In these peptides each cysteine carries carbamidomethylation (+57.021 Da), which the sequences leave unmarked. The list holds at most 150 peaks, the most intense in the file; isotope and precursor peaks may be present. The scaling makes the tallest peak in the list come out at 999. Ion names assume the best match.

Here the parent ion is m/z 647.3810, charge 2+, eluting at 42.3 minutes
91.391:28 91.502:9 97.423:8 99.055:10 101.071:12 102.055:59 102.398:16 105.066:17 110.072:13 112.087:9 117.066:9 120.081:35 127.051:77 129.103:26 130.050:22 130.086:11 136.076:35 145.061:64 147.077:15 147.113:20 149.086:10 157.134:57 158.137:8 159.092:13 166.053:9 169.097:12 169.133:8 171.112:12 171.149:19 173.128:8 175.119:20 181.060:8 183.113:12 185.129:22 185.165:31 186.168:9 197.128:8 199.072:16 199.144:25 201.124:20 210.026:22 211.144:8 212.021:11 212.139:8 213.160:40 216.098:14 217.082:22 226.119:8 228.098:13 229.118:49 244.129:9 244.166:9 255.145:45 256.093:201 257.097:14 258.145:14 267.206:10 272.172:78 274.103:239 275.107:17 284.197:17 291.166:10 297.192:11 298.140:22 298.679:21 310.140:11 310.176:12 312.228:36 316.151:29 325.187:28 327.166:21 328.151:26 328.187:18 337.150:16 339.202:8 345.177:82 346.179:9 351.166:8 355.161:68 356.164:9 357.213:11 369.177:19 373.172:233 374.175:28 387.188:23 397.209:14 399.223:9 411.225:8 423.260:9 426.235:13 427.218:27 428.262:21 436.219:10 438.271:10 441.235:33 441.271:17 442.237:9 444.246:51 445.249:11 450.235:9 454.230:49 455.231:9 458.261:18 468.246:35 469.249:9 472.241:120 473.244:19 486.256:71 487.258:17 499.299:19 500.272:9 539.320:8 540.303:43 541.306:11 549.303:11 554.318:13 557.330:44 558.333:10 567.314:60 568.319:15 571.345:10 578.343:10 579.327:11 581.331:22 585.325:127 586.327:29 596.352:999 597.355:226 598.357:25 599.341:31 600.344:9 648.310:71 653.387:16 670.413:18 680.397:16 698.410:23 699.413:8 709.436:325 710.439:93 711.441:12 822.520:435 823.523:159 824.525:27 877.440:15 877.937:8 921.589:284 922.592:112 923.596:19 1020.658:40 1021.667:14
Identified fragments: 112.087 -> imm R-NH3 | 169.097 -> internal PA | 169.133 -> internal VP-CO | 171.149 -> internal VV-CO | 175.119 -> y1+ | 185.165 -> internal VL-CO | 186.168 -> internal VL-CO isotope | 197.128 -> internal VP | 199.144 -> internal VV | 211.144 -> internal IP | 213.160 -> internal VL | 226.119 -> internal PAG | 255.145 -> y2-NH3+ | 256.093 -> b3-H2O+ | 257.097 -> b3-H2O+ isotope | 258.145 -> internal ASV | 272.172 -> y2+ | 274.103 -> b3+ | 275.107 -> b3+ isotope | 298.679 -> y6++ | 312.228 -> internal VVL | 325.187 -> internal PAGV | 339.202 -> internal IPAG | 345.177 -> a4+ | 346.179 -> a4+ isotope | 355.161 -> b4-H2O+ | 356.164 -> b4-H2O+ isotope | 357.213 -> internal ASVV | 373.172 -> b4+ | 374.175 -> b4+ isotope | 428.262 -> y4+ | 444.246 -> a5+ | 445.249 -> a5+ isotope | 454.230 -> b5-H2O+ | 455.231 -> b5-H2O+ isotope | 472.241 -> b5+ | 473.244 -> b5+ isotope | 499.299 -> y5+ | 557.330 -> a6+ | 558.333 -> a6+ isotope | 567.314 -> b6-H2O+ | 568.319 -> b6-H2O+ isotope | 579.327 -> y6-NH3+ | 585.325 -> b6+ | 586.327 -> b6+ isotope | 596.352 -> y6+ | 597.355 -> y6+ isotope | 598.357 -> y6+ 2nd isotope | 670.413 -> a7+ | 680.397 -> b7-H2O+ | 698.410 -> b7+ | 699.413 -> b7+ isotope | 709.436 -> y7+ | 710.439 -> y7+ isotope | 711.441 -> y7+ 2nd isotope | 822.520 -> y8+ | 823.523 -> y8+ isotope | 824.525 -> y8+ 2nd isotope | 921.589 -> y9+ | 922.592 -> y9+ isotope | 923.596 -> y9+ 2nd isotope | 1020.658 -> y10+ | 1021.667 -> y10+ isotope
Rank 1: DASVVLIPAGVPR, high, 99%
Modified residues: none
Calculated mass: 1292.7452 Da
Precursor mass error: +1.7 ppm
Explained intensity: 74%
Cleavages seen: 9 of 12

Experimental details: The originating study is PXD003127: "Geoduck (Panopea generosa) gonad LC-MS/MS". Experimental condition: organism: Panopea generosa; material: gonad. Protein cleavage by trypsin. MS2 spectra: HCD, acquired on Q Exactive.